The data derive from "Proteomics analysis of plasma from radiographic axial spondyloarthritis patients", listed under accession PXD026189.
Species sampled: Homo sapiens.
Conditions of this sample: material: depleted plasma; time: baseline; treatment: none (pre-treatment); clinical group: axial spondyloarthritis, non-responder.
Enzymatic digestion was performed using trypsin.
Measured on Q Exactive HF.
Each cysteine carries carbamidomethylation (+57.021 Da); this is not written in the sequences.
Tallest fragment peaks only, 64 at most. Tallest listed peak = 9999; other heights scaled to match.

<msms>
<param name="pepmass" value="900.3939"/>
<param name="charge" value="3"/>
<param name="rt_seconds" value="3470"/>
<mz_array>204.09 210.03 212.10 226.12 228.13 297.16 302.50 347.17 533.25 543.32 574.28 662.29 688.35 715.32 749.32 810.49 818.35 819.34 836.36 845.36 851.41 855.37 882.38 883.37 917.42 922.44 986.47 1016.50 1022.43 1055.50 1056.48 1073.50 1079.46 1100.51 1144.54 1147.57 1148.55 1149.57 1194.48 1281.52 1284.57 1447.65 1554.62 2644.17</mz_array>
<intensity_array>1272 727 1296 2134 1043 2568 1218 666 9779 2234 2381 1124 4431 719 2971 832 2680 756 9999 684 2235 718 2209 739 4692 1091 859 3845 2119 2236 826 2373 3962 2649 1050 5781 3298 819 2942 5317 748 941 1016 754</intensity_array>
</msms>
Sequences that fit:
1. TTGGKDEEVVQCLSDGWSSQ(deam)PTCR via the M+1 peak (0.90)
PTMs: deamidation on Q20
Theoretical neutral mass: 2697.1647 Da
Source protein: Coagulation factor XIII B chain (F13B, P05160)
Protein's organism: Homo sapiens
Peaks accounted for: 533.25 -> y4, 662.29 -> y5, 749.32 -> y6, 836.36 -> y7, 1022.43 -> y8, 1079.46 -> y9, 1194.48 -> y10, 1281.52 -> y11, 1554.62 -> y13, 818.35 -> b8, 917.42 -> b9, 1016.50 -> b10, 1144.54 -> b11, 819.34 -> y7-NH3, 882.38 -> y15-H2O++, 228.13 -> int. VQ